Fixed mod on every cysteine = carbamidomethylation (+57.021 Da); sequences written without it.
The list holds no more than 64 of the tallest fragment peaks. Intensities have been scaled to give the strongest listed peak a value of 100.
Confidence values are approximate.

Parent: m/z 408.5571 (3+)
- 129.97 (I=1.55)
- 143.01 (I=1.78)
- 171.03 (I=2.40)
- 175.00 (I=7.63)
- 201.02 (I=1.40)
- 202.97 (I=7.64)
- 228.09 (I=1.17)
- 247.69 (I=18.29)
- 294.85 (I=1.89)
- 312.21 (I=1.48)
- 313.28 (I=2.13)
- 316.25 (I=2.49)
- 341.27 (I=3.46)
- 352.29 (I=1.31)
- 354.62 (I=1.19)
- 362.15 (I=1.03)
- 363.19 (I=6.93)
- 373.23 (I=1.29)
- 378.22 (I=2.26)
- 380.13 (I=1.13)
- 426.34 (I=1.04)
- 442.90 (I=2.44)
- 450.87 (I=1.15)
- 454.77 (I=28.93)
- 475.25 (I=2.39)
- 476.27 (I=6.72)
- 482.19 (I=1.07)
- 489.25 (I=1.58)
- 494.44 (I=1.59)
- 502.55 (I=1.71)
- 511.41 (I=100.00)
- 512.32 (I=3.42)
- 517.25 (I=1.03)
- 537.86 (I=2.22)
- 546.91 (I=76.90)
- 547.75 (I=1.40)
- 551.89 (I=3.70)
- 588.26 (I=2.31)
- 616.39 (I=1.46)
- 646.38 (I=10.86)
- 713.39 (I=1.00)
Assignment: MALSIVDYRR - 0.99
Formula: C53H90N16O15S
Calculated monoisotopic mass: 1222.6492 Da
Mass error: +0.2 ppm
Matched intensity: 77%
Bonds covered: 4 of 9
Source protein: Endonuclease/exonuclease/phosphatase family domain-containing protein 1 (Eepd1, Q3TGW2)
What each peak is:
202.97,b2
247.69,y3++
313.28,y2-H2O
316.25,b3
341.27,y8+++
454.77,y7++
476.27,y3-H2O
511.41,y8++
537.86,y9-H2O++
546.91,y9++

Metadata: Species in the dataset: Mus musculus and Rattus norvegicus. Enzyme used for proteolysis: trypsin. Expect fragment mass errors of up to 0.5 m/z.